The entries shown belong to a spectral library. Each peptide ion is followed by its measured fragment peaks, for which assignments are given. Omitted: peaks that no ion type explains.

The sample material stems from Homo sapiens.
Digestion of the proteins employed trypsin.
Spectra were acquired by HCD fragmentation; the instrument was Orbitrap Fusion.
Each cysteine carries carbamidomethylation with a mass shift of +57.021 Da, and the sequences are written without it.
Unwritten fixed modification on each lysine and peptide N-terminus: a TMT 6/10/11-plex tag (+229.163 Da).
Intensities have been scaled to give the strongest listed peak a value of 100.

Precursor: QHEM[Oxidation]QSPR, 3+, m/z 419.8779
175.119	88	y1
230.169	100	cleaved tag
248.147	69	b2++
255.146	34	y2-NH3
272.168	40	y2
312.669	62	b3++
330.236	52	a1
358.228	94	b1
359.203	47	y3
470.238	29	y4-NH3
487.261	49	y4
493.735	21	b6++
495.287	82	b2
570.298	50	y5-CH4SO
699.340	32	y6-CH4SO
Estimated probability: 99%

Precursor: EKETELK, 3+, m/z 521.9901
230.170	100	cleaved tag
359.211	18	b1
376.276	29	y1
423.260	8	b3++
489.356	14	y2
538.302	25	b5++
594.850	9	b6++
603.372	20	y6++
719.440	11	y4
Estimated probability: 90%

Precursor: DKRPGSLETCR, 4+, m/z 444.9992
133.043	40	imm(C(cam))
158.092	31	y1-NH3
175.119	100	y1
230.170	92	cleaved tag
318.123	21	y2-NH3
335.148	26	y2
345.195	55	b1
351.727	30	b2++
421.267	62	b3-NH3++
436.195	71	y3
440.492	21	prec-H2O++++
447.931	51	b8+++
478.266	72	y10+++
481.618	21	b9+++
481.953	21	b9+++ 13C
498.303	52	b5-NH3++
541.821	79	b6-NH3++
547.228	34	y4-H2O
565.239	82	y4
678.323	29	y5
822.379	20	y7
919.432	34	y8
Estimated probability: 99%

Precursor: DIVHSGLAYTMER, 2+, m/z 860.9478
158.092	7	y1-NH3
175.118	57	y1
230.170	34	cleaved tag
345.196	100	b1
410.728	12	b6-H2O++
419.734	21	b6++
430.285	35	a2
458.280	72	b2
476.277	22	b7++
511.794	28	b8++
529.353	13	a3
557.348	51	b3
634.840	13	b10-H2O++
666.414	7	a4
694.407	17	b4
699.313	7	y5
770.345	8	y6
781.436	7	b5
838.471	7	b6
851.940	7	prec-H2O++
852.437	9	prec-NH3++
940.449	17	y8
951.552	9	b7
1022.593	7	b8
1027.485	43	y9
1147.512	6	y10-NH3
1164.542	55	y10
1263.613	27	y11
1376.699	27	y12
1546.754	8	b12
Estimated probability: 99%

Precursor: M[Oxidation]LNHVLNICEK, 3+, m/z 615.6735
230.170	100	cleaved tag
371.199	82	b4++
376.275	48	y1
420.733	11	b5++
505.322	26	y2
540.333	46	b3-CH4SO
604.329	41	b3
665.347	63	y3
677.388	29	b4-CH4SO
741.387	28	b4
778.436	12	y4
892.483	27	y5
1005.561	24	y6
Estimated probability: 99%